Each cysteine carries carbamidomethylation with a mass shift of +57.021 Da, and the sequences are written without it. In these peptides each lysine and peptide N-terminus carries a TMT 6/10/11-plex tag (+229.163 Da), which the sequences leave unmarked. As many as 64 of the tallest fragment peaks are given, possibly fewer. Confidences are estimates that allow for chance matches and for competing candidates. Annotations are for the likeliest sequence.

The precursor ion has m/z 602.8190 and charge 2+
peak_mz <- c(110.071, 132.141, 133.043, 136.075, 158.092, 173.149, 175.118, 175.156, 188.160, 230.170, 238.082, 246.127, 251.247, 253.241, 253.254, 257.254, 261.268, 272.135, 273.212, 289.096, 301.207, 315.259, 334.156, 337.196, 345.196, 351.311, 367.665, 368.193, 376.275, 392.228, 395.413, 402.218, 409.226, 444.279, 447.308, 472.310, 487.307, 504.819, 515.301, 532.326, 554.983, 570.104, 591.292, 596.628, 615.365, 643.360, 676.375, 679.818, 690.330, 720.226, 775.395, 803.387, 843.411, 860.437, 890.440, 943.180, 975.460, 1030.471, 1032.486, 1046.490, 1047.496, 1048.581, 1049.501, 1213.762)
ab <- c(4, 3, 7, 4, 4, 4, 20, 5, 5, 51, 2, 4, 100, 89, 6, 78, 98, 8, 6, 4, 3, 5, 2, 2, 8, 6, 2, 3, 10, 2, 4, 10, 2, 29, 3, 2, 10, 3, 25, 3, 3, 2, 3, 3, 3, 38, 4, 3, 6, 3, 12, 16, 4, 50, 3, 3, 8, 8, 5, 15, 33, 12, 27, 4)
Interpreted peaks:
| m/z | ion |
|---|---|
| 133.043 | Imm-C(cam) |
| 158.092 | y1-NH3 |
| 175.118 | y1 |
| 230.170 | intact tag |
| 272.135 | y2-NH3 |
| 345.196 | b1 |
| 402.218 | b2 |
| 487.307 | a3 |
| 515.301 | b3 |
| 615.365 | a4 |
| 643.360 | b4 |
| 690.330 | y5 |
| 775.395 | a5 |
| 803.387 | b5 |
| 843.411 | y7-NH3 |
| 860.437 | y7 |
Candidate sequences:
  DGIQCINR, very high
Modifications: only the fixed ones
Elemental formula: C46[13C]4H86N15[15N]O16S
Precursor error: +0.1 ppm
Bond coverage: 6 of 7

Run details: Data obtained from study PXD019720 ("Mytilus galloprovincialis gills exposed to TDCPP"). The sample derives from Mytilus galloprovincialis. Conditions of this sample: run type: fraction series; material: gills; mixed conditions: control, solvent control (acetone) and TDCPP 10 µg/L at 7 and 28 days; extract: high pH reversed-phase peptide fraction; fraction: fraction 3. Digestion: trypsin. The measurements were made on LTQ Orbitrap Elite.